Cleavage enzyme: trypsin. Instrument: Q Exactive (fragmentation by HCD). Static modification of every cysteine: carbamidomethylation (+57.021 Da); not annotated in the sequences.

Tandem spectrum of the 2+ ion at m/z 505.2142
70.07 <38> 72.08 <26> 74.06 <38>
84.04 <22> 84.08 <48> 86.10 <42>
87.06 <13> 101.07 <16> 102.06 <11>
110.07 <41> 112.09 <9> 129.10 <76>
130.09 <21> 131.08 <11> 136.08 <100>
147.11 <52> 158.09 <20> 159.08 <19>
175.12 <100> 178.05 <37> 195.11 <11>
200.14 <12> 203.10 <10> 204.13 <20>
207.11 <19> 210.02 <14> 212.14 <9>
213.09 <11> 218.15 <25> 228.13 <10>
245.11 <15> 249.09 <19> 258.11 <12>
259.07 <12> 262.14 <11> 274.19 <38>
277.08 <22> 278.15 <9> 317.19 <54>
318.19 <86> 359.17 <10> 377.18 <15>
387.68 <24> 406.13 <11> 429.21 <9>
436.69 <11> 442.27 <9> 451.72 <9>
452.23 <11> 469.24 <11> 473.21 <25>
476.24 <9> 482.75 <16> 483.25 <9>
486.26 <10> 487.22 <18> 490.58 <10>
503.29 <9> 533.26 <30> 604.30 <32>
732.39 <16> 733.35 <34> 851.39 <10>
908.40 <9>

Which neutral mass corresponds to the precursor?
First m/z − 1.00728, then × 2: 1008.414 Da.

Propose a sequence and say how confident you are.
#1 M[Oxidation]EEAGVSDR: firm

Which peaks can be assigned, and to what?
175.12: y1, 377.18: y3, 476.24: y4, 533.26: y5, 604.30: y6, 733.35: y7, 277.08: b2, 406.13: b3, 158.09: y1-NH3, 359.17: y3-H2O, 213.09: b2-CH4SO, 259.07: b2-H2O, 249.09: a2, 473.21: p-CH4SO++, 228.13: internal-AGV, 258.11: internal-EAG, 72.08: V immonium, 84.04: E-H2O immonium, 102.06: E immonium, 112.09: R-NH3 immonium

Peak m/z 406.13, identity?
At m/z 406.13 the ion is b3, which denotes the first 3 residues (MEE), charge 1+.